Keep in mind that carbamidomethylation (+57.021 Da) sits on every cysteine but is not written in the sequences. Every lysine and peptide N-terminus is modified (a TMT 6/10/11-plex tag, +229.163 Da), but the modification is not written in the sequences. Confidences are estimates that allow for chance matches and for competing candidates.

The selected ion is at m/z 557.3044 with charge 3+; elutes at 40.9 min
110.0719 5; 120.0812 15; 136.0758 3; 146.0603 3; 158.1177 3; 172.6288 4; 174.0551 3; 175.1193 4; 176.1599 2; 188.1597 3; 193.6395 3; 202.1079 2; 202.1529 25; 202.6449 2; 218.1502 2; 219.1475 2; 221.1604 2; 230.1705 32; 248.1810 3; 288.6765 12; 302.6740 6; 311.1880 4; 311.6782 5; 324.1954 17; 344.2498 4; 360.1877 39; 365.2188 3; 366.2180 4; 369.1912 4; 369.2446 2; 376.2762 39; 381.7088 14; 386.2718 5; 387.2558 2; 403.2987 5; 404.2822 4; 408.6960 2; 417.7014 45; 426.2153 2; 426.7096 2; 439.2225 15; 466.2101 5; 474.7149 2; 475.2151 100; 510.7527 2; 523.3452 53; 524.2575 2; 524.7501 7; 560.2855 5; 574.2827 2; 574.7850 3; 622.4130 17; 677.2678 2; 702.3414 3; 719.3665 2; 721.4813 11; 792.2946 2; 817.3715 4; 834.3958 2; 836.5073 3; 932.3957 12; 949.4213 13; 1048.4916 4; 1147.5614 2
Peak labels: {"y1": 376.2762, "y2": 523.3452, "y3": 622.4130, "y4": 721.4813, "y5": 836.5073, "b1": 386.2718, "b1 2+": 193.6395, "b2 2+": 302.6740, "b3": 719.3665, "b3 2+": 360.1877, "b4": 834.3958, "b4 2+": 417.7014, "b5": 949.4213, "b5 2+": 475.2151, "b6": 1048.4916, "b6 2+": 524.7501, "b7": 1147.5614, "b7 2+": 574.2827, "b3-NH3": 702.3414, "b4-NH3": 817.3715, "b4-H2O 2+": 408.6960, "b5-NH3": 932.3957, "b5-H2O 2+": 466.2101, "imm(F)": 120.0812, "intact tag": 230.1705}
Matches: {"RW[Dioxidation]DDDVVFK": 0.90}
PTMs: dioxidation on W2; Mass error: +2.2 ppm; Matched intensity: 70%; Bonds covered: 8 of 8; Source protein: Spliceosome-associated protein CWC15 homolog (Cwc15, Q9JHS9); Residues: 187-195; Species: Mus musculus; Observed mass: 1668.891 Da; Residues whose order the peaks leave open: none

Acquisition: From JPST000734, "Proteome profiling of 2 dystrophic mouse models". Organism: Mus musculus. Sample conditions: strain: C57BL/6 background; material: tibialis anterior muscle; health: mixed: healthy and Duchenne muscular dystrophy models; time: 16 weeks of age; multiplexed genotypes: wild type, mdx, mdx52 (3 mice each); fraction: IEF fraction 44. Digestion: trypsin. The peptide ions were fragmented by HCD; the mass spectrometer was Q Exactive.